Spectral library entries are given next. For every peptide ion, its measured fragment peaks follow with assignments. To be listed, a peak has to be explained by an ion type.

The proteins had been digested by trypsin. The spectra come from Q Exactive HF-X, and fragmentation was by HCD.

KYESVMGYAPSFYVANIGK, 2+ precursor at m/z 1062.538
[129.1039] 547 = y1-H2O,
[130.0881] 106 = y1-NH3,
[136.0775] 203 = imm(Y),
[147.1145] 214 = y1,
[204.1368] 477 = y2,
[292.1679] 161 = b2,
[317.2225] 234 = y3,
[403.2022] 103 = b3-H2O,
[421.2137] 225 = b3,
[431.2664] 347 = y4,
[502.3049] 472 = y5,
[579.3214] 209 = a5,
[589.3069] 218 = b5-H2O,
[601.3771] 177 = y6,
[607.3163] 477 = b5,
[720.3489] 141 = b6-H2O,
[738.3569] 377 = b6,
[762.3577] 157 = b13²⁺,
[764.4334] 204 = y7,
[795.3806] 148 = b7,
[940.4335] 92 = b8-H2O,
[958.4440] 479 = b8,
[1029.4827] 739 = b9,
[1095.5952] 999 = y10,
[1166.6349] 548 = y11,
[1329.6945] 182 = y12,
[1360.6394] 132 = b12,
[1386.7230] 607 = y13,
[1517.7626] 560 = y14,
[1523.7079] 132 = b13,
[1703.8755] 93 = y16
Confidence in the match: 99%

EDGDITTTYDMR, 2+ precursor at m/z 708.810
[136.0774] 400 = imm(Y),
[175.1214] 183 = y1,
[227.0690] 149 = b2-H2O,
[245.0797] 91 = b2,
[284.0910] 105 = b3-H2O,
[306.1631] 517 = y2,
[399.1193] 416 = b4-H2O,
[417.1331] 229 = b4,
[584.2522] 110 = y4,
[613.2531] 89 = b6-H2O,
[685.3102] 209 = y5,
[786.3538] 458 = y6,
[887.4036] 999 = y7,
[1000.4904] 198 = y8,
[1172.5428] 91 = y10
Confidence in the match: 99%